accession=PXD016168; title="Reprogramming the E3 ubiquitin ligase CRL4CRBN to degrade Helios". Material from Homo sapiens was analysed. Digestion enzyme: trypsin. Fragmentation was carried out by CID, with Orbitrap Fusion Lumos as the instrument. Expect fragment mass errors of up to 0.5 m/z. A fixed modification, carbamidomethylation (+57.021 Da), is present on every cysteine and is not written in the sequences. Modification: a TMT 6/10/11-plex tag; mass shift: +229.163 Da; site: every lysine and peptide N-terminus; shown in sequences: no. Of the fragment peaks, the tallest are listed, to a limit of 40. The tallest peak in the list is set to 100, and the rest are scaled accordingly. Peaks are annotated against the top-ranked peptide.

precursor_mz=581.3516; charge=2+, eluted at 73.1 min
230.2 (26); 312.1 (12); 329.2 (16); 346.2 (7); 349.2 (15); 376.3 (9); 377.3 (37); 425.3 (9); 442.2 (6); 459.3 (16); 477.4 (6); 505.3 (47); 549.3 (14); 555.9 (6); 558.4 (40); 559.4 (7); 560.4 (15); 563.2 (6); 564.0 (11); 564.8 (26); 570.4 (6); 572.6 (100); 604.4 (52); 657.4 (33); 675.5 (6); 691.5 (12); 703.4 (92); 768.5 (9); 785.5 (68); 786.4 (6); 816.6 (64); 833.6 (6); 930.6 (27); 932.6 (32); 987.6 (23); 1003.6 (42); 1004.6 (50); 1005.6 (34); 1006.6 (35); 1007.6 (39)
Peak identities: [(346.2, "y3 +NGR"), (459.3, "y4 +I"), (230.2, "y4^2"), (558.4, "y5 +V"), (657.4, "y6 +V"), (785.5, "y7 +Q"), (377.3, "b1 +F"), (505.3, "b2 +Q"), (604.4, "b3 +V"), (703.4, "b4 +V"), (816.6, "b5 +I"), (930.6, "b6 +N"), (987.6, "b7 +G"), (442.2, "y4-17"), (768.5, "y7-17"), (349.2, "a1"), (477.4, "a2"), (675.5, "a4"), (329.2, "y3-17 or y6^2"), (572.6, "precursor-18^2"), (559.4, "y5 13C"), (786.4, "y7 13C")]
Peptide call: FQVVINGR 99%
PTMs: only the fixed ones
Formula: C50[13C]4H89N14[15N]O13
Precursor mass error: +1.5 ppm
Protein's organism: Homo sapiens
Observed mass: 1160.689 Da
Order taken from the database: none